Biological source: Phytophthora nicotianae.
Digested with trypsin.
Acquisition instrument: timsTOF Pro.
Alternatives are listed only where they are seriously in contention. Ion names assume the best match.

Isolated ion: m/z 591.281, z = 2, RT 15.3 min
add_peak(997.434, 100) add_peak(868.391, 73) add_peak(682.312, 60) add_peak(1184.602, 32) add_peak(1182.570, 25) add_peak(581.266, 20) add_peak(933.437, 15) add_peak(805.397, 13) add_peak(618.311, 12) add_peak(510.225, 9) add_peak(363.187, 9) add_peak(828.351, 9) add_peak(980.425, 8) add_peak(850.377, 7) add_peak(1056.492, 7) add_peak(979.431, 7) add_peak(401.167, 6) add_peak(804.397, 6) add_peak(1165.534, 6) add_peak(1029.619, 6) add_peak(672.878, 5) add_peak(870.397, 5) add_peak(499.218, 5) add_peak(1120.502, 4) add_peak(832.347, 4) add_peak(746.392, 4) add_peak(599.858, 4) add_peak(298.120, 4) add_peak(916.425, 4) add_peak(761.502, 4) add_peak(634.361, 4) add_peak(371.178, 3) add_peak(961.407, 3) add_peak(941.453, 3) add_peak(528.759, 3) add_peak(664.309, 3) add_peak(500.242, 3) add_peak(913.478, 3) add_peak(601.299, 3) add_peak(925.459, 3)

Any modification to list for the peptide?
Yes, it is modified: oxidation on M7 and deamidation on Q9.

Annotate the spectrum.
363.187: y3, 499.218: y8++, 510.225: y4, 581.266: y5, 601.299: b5, 618.311: y6-CH4SO, 664.309: y6-H2O, 682.312: y6, 804.397: y7-CH4SO, 850.377: y7-H2O, 868.391: y7, 933.437: y8-CH4SO, 979.431: y8-H2O, 997.434: y8

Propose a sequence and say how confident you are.
1. AIEWTAM[Oxidation]SQ[Deamidated]K 95%

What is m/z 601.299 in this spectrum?
m/z 601.299 is labelled b5, which refers to the first 5 residues (AIEWT), charge 1+.

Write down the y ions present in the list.
y3, y4, y5, y6, y7 and y8.